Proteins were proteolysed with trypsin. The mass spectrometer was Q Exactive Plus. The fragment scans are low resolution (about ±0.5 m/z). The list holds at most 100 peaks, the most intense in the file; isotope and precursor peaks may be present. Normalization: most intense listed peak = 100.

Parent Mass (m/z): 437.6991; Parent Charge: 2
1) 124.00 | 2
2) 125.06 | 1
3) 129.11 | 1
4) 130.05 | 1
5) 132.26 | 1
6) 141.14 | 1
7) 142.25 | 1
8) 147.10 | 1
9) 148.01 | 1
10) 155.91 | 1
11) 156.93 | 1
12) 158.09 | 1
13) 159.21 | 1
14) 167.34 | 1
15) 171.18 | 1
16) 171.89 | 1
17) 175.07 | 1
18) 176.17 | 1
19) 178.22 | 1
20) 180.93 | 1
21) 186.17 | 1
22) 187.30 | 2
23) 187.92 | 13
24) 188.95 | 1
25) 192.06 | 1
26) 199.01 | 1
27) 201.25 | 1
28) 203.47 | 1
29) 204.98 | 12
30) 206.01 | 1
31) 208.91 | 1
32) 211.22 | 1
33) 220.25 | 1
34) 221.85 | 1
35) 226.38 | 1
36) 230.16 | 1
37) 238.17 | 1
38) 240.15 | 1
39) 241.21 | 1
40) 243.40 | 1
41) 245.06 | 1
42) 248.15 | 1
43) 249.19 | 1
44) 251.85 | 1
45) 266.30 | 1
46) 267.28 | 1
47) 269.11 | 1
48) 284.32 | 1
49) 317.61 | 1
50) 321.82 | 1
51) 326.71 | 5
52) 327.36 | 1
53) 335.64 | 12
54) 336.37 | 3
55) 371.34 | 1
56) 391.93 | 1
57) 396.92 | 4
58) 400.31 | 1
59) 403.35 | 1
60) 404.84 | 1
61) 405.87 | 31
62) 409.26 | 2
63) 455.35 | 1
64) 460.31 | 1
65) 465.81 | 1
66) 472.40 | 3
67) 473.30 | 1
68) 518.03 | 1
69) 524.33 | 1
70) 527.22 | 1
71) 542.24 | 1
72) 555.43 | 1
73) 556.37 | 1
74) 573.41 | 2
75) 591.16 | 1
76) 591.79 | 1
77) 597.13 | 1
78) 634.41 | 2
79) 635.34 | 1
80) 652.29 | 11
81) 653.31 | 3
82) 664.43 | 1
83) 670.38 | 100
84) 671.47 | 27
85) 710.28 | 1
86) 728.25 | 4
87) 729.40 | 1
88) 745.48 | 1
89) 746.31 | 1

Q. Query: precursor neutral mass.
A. In daltons, 873.384, from (m/z − 1.00728) × 2.

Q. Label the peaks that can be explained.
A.
- y4, 472.40
- y6, 670.38
- y6²⁺, 335.64
- b2, 204.98
- b7, 728.25
- y6-H2O, 652.29
- y6-H2O²⁺, 326.71
- y4 M+1, 473.30
- y6 M+1, 671.47
- b7 M+1, 729.40

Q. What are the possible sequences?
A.
1. GM[Oxidation]PTGMHK [99%]

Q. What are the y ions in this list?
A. y4 and y6.

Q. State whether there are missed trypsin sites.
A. No missed cleavages.

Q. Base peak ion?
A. The ion y6 accounts for m/z 670.38: the last 6 residues (PTGMHK), charge 1+.